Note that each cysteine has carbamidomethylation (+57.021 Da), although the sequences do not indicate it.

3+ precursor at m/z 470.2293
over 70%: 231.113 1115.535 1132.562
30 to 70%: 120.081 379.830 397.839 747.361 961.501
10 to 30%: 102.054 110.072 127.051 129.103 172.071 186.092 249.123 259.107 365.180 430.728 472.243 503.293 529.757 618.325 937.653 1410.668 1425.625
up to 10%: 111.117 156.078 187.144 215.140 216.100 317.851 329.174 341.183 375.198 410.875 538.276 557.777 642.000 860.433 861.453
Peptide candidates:
1. EFGNTLEDKARE (prob. 99%)
Monoisotopic mass: 1407.6630 Da
Explained intensity: 63%
Bond coverage: 8 of 11
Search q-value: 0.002
Order not fixed by the main ion series: E1-F2, A10-E12
Peak labels: 1132.562 y10, 1115.535 y10-NH3, 747.361 y6, 120.081 imm(F), 961.501 y8, 618.325 y5, 259.107 b2-H2O, 472.243 y8-H2O²⁺, 529.757 y9-NH3²⁺, 249.123 a2, 503.293 y4, 430.728 y7²⁺, 365.180 y6-H2O²⁺, 172.071 internal GN, 102.054 a1, 187.144 internal TL-CO, 375.198 y3, 538.276 y9²⁺, 860.433 y7, 557.777 y10-H2O²⁺, 216.100 internal NT, 215.140 internal TL

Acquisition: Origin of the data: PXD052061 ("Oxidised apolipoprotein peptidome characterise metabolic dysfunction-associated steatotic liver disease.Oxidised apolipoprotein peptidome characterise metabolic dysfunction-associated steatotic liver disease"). In terms of species, the sample is from Homo sapiens. Serum extracted with two acetonitrile-based methods (low molecular weight proteomics with trypsin digestion; endogenous peptidomics); untargeted LC-MS/MS on Q Exactive, label free, analysed with PEAKS. Recorded for this sample: material: serum. The peptides were not produced by a protease digestion step. Recorded on Q Exactive.